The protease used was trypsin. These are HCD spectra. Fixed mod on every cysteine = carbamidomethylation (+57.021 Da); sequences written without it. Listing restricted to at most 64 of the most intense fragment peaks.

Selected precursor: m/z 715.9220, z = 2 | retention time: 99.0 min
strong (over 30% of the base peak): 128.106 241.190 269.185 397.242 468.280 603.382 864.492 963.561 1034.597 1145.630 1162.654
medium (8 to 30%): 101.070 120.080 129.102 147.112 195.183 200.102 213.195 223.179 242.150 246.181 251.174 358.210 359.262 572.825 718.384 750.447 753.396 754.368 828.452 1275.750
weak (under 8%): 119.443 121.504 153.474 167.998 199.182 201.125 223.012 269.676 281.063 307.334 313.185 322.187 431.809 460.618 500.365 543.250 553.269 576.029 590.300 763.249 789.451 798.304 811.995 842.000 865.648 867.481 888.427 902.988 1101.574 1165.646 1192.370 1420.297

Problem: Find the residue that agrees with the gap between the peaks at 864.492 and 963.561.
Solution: The two peaks differ by 99.069; this matches valine (V), residue mass 99.068.

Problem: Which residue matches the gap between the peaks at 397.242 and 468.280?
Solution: gap=71.038; residue=alanine (A); residue mass=71.037

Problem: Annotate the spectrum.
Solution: imm. Q (101.070), imm. F (120.080), a1+ (128.106), y1-H2O+ (129.102), y1+ (147.112), int(QA) (200.102), a2+ (241.190), int(LQ) (242.150), y2+ (246.181), b2-H2O+ (251.174), b2+ (269.185), int(LQA) (313.185), int(PFL) (358.210), y3+ (359.262), b3+ (397.242), b4+ (468.280), y5+ (603.382), y6+ (750.447), b7+ (828.452), y7+ (864.492), y8+ (963.561), y9+ (1034.597), y10-NH3+ (1145.630), y10+ (1162.654), y11+ (1275.750)

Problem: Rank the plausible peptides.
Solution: (ac)-ILQAVNFPFLVK 0.99

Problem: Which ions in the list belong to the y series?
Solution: y1, y2, y3, y5, y6, y7, y8, y9, y10 and y11.

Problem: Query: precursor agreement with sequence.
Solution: Theoretical m/z = 715.9239, thus error = -2.7 ppm.

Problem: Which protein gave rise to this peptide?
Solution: cAMP-dependent protein kinase catalytic subunit alpha (PRKACA, P17612), residues 95 to 106.

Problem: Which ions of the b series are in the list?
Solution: b2, b3, b4 and b7.